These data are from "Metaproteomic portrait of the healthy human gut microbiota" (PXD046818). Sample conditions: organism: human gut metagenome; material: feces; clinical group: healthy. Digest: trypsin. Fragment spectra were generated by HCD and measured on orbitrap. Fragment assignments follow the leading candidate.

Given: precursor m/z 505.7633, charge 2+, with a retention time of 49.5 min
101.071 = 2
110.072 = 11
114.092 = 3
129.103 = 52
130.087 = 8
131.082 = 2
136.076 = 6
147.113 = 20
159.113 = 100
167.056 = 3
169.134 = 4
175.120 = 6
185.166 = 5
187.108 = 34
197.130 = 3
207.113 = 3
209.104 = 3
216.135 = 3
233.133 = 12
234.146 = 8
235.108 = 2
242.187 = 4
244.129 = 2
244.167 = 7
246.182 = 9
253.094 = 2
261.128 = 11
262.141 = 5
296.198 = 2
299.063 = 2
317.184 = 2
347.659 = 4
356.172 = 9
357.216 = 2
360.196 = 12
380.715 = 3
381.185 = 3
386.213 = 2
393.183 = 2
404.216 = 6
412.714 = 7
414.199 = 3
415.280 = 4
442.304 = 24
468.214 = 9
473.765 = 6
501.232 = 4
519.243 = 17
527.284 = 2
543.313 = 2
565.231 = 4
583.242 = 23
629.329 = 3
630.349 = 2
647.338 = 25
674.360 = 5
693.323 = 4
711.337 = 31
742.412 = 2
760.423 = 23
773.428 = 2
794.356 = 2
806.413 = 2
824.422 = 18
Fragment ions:
| m/z | ion |
|---|---|
| 147.113 | y1 +K |
| 234.146 | y2 +S |
| 381.185 | y3 +M[Oxidation] |
| 468.214 | y4 +S |
| 583.242 | y5 +D |
| 711.337 | y6 +K |
| 356.172 | y6^2 |
| 824.422 | y7 +I |
| 412.714 | y7^2 |
| 187.108 | b2 +SV |
| 543.313 | b5 +IKD |
| 630.349 | b6 +S |
| 129.103 | y1-H2O |
| 130.087 | y1-NH3 |
| 216.135 | y2-H2O |
| 317.184 | y3-CH4SO |
| 404.216 | y4-CH4SO |
| 519.243 | y5-CH4SO |
| 565.231 | y5-H2O |
| 647.338 | y6-CH4SO |
| 693.323 | y6-H2O |
| 347.659 | y6-NH3^2 |
| 760.423 | y7-CH4SO |
| 806.413 | y7-H2O |
| 380.715 | y7-CH4SO^2 |
| 159.113 | a2 |
| 473.765 | precursor-CH4SO^2 |
| 242.187 | internal-IK |
| 244.129 | internal-KD |
| 357.216 | internal-IKD |
Plausible peptides:
- SVIKDSM[Oxidation]SK (confidence 99%)
PTMs: oxidation on M7
Chemical formula: C41H75N11O16S
Theoretical neutral mass: 1009.5114 Da
Precursor error: +0.6 ppm
Share of listed intensity explained: 72%
Bonds covered: 7 of 8
Precursor neutral mass: 1009.512 Da
Residues the ladder does not order: S1-V2